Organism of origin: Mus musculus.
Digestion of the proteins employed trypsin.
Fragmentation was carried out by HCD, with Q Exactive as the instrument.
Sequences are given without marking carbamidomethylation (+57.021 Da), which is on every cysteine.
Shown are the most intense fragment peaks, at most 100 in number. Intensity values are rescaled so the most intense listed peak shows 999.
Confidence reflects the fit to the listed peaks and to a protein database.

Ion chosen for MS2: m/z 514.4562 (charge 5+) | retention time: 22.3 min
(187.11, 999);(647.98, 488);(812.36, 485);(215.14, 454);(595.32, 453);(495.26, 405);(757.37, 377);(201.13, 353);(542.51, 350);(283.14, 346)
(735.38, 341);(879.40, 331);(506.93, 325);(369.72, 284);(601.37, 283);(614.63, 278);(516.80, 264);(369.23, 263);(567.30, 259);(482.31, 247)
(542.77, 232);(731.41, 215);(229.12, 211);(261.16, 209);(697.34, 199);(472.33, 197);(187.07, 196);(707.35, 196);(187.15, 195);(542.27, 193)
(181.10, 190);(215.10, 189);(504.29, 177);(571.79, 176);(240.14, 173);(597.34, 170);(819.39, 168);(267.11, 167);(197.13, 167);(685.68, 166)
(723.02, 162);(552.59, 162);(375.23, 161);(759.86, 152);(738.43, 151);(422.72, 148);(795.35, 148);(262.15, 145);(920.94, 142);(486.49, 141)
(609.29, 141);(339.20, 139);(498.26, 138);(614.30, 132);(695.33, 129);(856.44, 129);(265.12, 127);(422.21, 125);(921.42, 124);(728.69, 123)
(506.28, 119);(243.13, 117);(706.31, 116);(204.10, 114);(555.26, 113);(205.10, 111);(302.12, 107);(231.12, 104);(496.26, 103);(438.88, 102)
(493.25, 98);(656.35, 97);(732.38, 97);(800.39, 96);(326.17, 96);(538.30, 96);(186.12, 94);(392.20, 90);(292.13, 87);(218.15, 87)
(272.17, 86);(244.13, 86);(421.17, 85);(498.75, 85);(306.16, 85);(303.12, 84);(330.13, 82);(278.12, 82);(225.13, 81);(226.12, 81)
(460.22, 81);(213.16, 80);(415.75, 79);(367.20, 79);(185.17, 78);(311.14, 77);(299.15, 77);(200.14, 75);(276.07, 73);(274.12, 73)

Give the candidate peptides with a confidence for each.
EGVVEITGKHEERQDEHGYISR [99%]

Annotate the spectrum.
[(647.98, "y16^3"), (595.32, "y5"), (614.63, "y15^3 iso1"), (187.07, "b2"), (819.39, "y13-H2O^2"), (685.68, "y17^3"), (552.59, "y13^3"), (375.23, "y3"), (759.86, "y12^2"), (262.15, "y2"), (920.94, "y15^2"), (614.30, "y15^3"), (695.33, "y11^2"), (422.21, "y7-H2O^2"), (728.69, "y18^3"), (732.38, "y6"), (538.30, "y4"), (367.20, "b4-H2O")]

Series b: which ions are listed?
b2.